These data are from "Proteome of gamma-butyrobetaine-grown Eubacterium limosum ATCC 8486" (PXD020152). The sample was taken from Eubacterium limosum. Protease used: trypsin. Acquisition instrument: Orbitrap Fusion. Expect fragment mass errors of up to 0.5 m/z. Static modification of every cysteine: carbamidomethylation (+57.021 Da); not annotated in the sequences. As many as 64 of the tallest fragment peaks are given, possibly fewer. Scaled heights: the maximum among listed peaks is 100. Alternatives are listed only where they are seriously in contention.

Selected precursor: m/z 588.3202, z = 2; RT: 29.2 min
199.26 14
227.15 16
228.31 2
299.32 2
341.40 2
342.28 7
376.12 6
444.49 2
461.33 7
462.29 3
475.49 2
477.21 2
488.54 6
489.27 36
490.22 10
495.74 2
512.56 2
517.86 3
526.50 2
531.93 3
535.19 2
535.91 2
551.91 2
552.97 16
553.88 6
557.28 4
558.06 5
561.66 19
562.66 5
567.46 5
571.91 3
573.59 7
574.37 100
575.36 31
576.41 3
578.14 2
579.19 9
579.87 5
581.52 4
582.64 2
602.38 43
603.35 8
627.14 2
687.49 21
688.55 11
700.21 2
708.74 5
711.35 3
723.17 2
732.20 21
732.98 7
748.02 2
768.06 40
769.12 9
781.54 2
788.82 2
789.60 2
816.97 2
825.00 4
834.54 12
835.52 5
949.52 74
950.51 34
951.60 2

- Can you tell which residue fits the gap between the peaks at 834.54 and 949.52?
  The observed gap, 114.98, agrees with the residue mass of aspartate (D), 115.03.

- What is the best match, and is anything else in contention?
  IIDFIPSNEK - firm

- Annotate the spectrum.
  574.37: y5+
949.52: y8+
602.38: b5+
489.27: b4+
950.51: y8+ 13C
575.36: y5+ 13C
687.49: y6+
227.15: b2+
199.26: a2+
834.54: y7+
688.55: y6+ 13C
490.22: b4+ 13C
579.19: p-H2O++
603.35: b5+ 13C
342.28: b3+
461.33: a4+
835.52: y7+ 13C
557.28: y5-NH3+
531.93: y9++

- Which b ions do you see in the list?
  b2, b3, b4 and b5.

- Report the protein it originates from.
  Corrinoid activation enzyme RamQ (ramQ, P0DX10), residues 158 to 167; it is shared, with other genes numbering 1.

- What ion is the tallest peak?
  It is y5+ at m/z 574.37: the last 5 residues (PSNEK), charge 1+.

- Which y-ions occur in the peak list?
  y5, y6, y7, y8 and y9.